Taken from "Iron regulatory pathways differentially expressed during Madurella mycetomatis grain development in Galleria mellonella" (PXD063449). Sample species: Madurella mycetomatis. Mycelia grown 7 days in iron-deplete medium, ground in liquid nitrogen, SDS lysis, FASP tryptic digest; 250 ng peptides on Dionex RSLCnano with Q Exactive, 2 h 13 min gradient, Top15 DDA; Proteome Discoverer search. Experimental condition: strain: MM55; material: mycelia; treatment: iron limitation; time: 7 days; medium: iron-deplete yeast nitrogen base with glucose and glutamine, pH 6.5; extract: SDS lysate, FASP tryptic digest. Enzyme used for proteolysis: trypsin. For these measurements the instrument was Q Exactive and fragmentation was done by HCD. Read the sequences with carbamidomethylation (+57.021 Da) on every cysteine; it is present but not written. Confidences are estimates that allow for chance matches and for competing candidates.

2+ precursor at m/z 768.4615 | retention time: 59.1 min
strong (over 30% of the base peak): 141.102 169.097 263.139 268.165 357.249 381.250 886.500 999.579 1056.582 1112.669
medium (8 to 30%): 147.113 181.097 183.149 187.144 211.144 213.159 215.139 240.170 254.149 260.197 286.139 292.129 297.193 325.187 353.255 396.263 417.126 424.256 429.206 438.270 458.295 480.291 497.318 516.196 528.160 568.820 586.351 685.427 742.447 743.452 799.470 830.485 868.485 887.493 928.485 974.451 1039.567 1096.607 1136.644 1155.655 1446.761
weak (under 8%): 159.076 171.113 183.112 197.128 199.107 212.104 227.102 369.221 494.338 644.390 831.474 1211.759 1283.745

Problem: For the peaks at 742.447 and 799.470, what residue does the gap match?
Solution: Here the gap is 57.023, a match for glycine (G) with its residue mass of 57.021.

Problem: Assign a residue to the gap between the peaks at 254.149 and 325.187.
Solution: Difference 71.038, in line with alanine (A) (residue mass 71.037).

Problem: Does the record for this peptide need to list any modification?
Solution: Negative.

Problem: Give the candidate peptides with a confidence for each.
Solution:
- GVPAVLISGGVGATPLK [0.99]

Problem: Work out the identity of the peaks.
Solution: y1 147.113; y2 260.197; y3 357.249; y4 458.295; y6 586.351; y7 685.427; y8 742.447; y9 799.470; y10 886.500; y11 999.579; y12 1112.669; b3 254.149; b4 325.187; b5 424.256; y10-18 868.485; a4 297.193; a5 396.263; VPA internal 268.165; PAVL internal 381.250

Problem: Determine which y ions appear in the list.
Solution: y1, y2, y3, y4, y6, y7, y8, y9, y10, y11 and y12.

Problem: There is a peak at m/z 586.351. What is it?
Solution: You are looking at y6 at m/z 586.351, which corresponds to the last 6 residues (GATPLK), charge 1+.

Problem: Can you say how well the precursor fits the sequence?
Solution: +0.1 ppm, based on a calculated m/z of 768.4614.

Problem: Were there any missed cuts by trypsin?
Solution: No, none.